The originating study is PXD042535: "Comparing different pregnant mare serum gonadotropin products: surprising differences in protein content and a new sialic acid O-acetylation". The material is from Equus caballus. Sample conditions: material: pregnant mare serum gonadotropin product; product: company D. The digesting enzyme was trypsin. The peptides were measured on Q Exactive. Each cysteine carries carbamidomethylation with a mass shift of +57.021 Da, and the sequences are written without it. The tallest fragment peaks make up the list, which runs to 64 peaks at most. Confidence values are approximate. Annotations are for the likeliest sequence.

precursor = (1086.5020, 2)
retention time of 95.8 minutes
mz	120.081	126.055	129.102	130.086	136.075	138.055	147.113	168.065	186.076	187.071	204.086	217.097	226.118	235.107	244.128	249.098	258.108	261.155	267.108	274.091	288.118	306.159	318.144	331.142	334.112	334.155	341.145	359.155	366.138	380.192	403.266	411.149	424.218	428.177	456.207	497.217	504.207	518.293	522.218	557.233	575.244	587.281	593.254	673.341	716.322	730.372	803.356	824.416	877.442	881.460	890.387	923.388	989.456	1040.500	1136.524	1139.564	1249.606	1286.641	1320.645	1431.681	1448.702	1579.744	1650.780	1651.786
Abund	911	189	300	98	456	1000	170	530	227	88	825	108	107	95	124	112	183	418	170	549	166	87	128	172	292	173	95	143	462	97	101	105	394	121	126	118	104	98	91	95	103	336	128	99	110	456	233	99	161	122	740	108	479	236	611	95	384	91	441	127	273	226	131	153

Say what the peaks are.
147.113 -> y1+ +K | 261.155 -> y2+ +N | 424.218 -> y3+ +Y | 587.281 -> y4+ +Y | 716.322 -> y5+ +E | 803.356 -> y6+ +S | 890.387 -> y7+ +S | 989.456 -> y8+ +V | 1136.524 -> y9+ +F | 1249.606 -> y10+ +L | 1320.645 -> y11+ +A | 1448.702 -> y12+ +Q | 1579.744 -> y13+ +M | 1650.780 -> y14+ +A | 235.107 -> b2+ +FS | 522.218 -> b5+ +TGE | 593.254 -> b6+ +A | 923.388 -> b9+ +MQA | 129.102 -> y1-H2O+ | 130.086 -> y1-NH3+ | 244.128 -> y2-NH3+ | 1431.681 -> y12-NH3+ | 217.097 -> b2-H2O+ | 318.144 -> b3-H2O+ | 504.207 -> b5-H2O+ | 575.244 -> b6-H2O+ | 187.071 -> internal GE | 258.108 -> internal GEA | 288.118 -> internal TGE | 331.142 -> internal AMQ | 359.155 -> internal TGEA | 120.081 -> immonium F | 136.075 -> immonium Y | 1651.786 -> y14+ 13C

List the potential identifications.
FSTGEAMQALFVSSEYYNK
Match probability: 99%

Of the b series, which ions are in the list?
b2, b5, b6 and b9.

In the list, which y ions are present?
y1, y2, y3, y4, y5, y6, y7, y8, y9, y10, y11, y12, y13 and y14.

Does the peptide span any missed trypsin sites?
None.

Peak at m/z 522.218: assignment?
That peak, m/z 522.218, is b5+: the first 5 residues (FSTGE), charge 1+.